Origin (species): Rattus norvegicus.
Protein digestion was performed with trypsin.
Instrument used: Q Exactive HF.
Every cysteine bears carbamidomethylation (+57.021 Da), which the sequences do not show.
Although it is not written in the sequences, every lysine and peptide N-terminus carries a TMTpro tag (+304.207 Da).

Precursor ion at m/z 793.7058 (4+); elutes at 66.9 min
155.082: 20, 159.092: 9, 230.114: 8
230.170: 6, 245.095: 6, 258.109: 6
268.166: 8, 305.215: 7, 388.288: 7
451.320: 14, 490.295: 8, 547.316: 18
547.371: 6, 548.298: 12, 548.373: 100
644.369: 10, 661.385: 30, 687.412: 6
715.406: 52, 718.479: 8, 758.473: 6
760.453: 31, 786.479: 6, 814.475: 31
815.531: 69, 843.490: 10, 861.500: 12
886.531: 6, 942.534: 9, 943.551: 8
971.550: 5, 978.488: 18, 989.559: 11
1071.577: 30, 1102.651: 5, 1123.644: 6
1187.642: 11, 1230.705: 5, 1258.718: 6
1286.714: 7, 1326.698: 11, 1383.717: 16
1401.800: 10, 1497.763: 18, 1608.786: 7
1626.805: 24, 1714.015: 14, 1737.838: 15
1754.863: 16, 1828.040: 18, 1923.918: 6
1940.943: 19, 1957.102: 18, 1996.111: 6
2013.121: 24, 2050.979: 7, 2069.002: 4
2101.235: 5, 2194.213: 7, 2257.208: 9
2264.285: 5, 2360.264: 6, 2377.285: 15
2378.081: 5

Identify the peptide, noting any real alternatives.
GQGPAVQEPLKDQGPM(ox)VPGLPK 99%

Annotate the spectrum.
y2+ (548.37) | y5+ (815.53) | b5+ (715.41) | b6+ (814.48) | b8+ (1071.58) | GP internal (155.08) | b3+ (547.32) | b13+ (1957.10) | b11+ (1714.02) | y1+ (451.32) | b4+ (644.37) | y18+++ (843.49) | b7+ (942.53) | PLKDQG internal (943.55) | PAV internal (268.17) | y4+ (718.48) | QE-CO internal (230.11) | b2+ (490.30) | b16-CH4SO+ (2194.21) | cleaved tag (305.22) | PM(ox) internal (245.10) | b14-H2O+ (1996.11) | PLKDQ internal (886.53) | PLKD internal (758.47) | QE internal (258.11) | a6+ (786.48) | a5+ (687.41) | y14+ (2101.24)

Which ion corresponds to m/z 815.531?
m/z 815.531 is due to y5+, that is, the last 5 residues (PGLPK), charge 1+.

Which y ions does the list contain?
y1, y2, y4, y5, y14 and y18.

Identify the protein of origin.
Microtubule-associated protein 6 (Map6, Q63560), residues 646 to 667.

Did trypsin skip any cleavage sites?
1 found, after K11.